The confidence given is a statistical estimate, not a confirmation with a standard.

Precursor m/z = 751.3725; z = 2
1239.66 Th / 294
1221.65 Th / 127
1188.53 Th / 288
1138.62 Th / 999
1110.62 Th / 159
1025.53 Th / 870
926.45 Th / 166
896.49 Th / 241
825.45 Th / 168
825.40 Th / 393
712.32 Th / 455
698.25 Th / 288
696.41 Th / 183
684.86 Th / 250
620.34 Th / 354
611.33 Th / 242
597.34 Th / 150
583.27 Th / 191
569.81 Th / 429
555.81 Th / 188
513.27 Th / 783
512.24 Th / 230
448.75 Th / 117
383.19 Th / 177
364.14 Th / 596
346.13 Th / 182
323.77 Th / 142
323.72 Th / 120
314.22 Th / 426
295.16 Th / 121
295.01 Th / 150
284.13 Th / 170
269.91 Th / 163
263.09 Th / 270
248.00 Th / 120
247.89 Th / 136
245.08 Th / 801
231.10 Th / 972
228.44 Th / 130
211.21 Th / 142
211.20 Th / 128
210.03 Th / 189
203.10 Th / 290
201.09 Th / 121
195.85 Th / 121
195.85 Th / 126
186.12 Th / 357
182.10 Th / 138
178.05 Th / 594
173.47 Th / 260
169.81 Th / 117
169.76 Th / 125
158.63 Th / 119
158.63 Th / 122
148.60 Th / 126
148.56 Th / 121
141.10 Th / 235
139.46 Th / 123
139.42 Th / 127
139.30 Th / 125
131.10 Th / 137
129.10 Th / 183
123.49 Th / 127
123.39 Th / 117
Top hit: (+57.02)-KKPGEVEAEITED, favoured; or K(+57.02)KPGEVEAEITED, outside chance
Precursor neutral mass: 1500.730 Da
Matched peaks, taking the likeliest candidate:
186.12	b1
201.09	int EA
203.10	int TE-CO
231.10	int TE
245.08	y2-H2O
263.09	y2
284.13	int PGE
314.22	b2
346.13	y3-H2O
364.14	y3
383.19	int PGEV
448.75	b8^2
512.24	int PGEVE
513.27	b9^2
569.81	b10^2
583.27	int PGEVEA
597.34	b5
611.33	b11-H2O^2
620.34	b11^2
684.86	b12^2
696.41	b6
825.45	b7
896.49	b8
1025.53	b9
1110.62	a10
1138.62	b10
1188.53	y11
1221.65	b11-H2O
1239.66	b11

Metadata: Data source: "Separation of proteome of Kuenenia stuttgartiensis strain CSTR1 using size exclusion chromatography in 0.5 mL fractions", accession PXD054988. The analysed material came from Candidatus Kuenenia stuttgartensis. Sample details: run type: fraction series; strain: CSTR1; material: cell extract; extract: size exclusion fraction F18 (0.5 mL); fraction: F18. The protein sample was treated with trypsin for digestion. For these measurements the instrument was Orbitrap Fusion and fragmentation was done by HCD.